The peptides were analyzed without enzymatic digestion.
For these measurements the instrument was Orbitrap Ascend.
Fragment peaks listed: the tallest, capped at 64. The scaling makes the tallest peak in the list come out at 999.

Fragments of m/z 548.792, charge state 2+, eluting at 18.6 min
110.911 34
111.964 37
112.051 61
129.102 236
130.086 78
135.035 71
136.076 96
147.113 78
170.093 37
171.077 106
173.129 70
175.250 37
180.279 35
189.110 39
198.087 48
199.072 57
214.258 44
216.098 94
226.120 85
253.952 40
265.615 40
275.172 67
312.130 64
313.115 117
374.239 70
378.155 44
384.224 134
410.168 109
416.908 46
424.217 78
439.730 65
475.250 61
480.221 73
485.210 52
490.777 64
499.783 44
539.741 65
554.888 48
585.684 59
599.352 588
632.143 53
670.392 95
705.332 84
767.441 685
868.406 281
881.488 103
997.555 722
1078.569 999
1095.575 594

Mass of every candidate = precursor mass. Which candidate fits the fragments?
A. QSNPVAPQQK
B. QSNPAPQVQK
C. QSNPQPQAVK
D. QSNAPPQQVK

(B)

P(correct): 99%
Ions assigned:
* 129.102 = y1-18
* 130.086 = y1-17
* 147.113 = y1
* 198.087 = b2-18
* 199.072 = b2-17
* 216.098 = b2
* 275.172 = y2
* 312.130 = b3-18
* 313.115 = b3-17
* 374.239 = y3
* 384.224 = y7^2
* 410.168 = b4-17
* 480.221 = b5-18
* 599.352 = y5
* 670.392 = y6
* 705.332 = b7-18
* 767.441 = y7
* 881.488 = y8